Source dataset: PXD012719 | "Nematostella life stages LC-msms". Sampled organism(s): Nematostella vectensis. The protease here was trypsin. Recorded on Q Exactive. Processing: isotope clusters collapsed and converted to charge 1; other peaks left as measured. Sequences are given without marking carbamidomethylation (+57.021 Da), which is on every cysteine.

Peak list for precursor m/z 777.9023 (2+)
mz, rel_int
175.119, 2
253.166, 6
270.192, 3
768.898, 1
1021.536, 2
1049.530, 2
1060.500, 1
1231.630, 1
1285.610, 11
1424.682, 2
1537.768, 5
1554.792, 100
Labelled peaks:
m/z 175.12: y1
m/z 253.17: b2-NH3
m/z 270.19: b2
m/z 768.90: precursor-H2O 2+
m/z 1021.54: a9
m/z 1049.53: b9
m/z 1060.50: y9
m/z 1285.61: y11
m/z 1424.68: y12-NH3
m/z 1554.79: precursor
Leading candidate: IRPQSWSGHIAM(ox)R [0.90]
Modified residues: oxidation on M12; Formula: C67H107N23O18S; Theoretical neutral mass: 1553.7885 Da; Share of listed intensity explained: 96%; Measured neutral mass: 1553.790 Da; Order taken from the database: I1-R2, P3-Q4, S5-H9, I10-M12